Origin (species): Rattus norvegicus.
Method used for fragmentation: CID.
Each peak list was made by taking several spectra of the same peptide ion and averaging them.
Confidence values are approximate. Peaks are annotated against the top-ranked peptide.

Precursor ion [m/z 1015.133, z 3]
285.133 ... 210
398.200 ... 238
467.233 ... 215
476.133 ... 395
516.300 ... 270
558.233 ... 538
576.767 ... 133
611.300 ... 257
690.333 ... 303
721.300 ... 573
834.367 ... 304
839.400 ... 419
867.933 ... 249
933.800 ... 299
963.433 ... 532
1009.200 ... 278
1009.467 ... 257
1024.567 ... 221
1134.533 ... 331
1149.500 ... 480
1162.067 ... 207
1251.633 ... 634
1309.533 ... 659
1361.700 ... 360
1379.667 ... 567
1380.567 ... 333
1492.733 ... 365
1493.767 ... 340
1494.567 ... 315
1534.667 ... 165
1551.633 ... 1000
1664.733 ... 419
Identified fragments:
- y3, 398.20
- y4, 558.23
- y5, 721.30
- y6, 834.37
- y7, 963.43
- y8, 1149.50
- y9, 1309.53
- y10, 1380.57
- y11, 1494.57
- y12, 1551.63
- y13, 1664.73
- b7, 839.40
- b11^2, 576.77
- b12, 1251.63
- b13, 1379.67
- b13^2, 690.33
- b14, 1492.73
- b17^2, 867.93
- b21^2, 1162.07
- b11-18, 1134.53
- b13-18, 1361.70
- parent-17^3, 1009.47
ID: EC(cam)ISIHVGQAGVQIGNAC(cam)WELYC(cam)LEH, 99%
PTMs: carbamidomethylation on C2, carbamidomethylation on C18 and carbamidomethylation on C23 | Monoisotopic mass: 3042.3786 Da | Matched intensity: 78% | Cleavages seen: 14 of 25 | Order taken from the database: E1-V7, G8-G11, L24-H26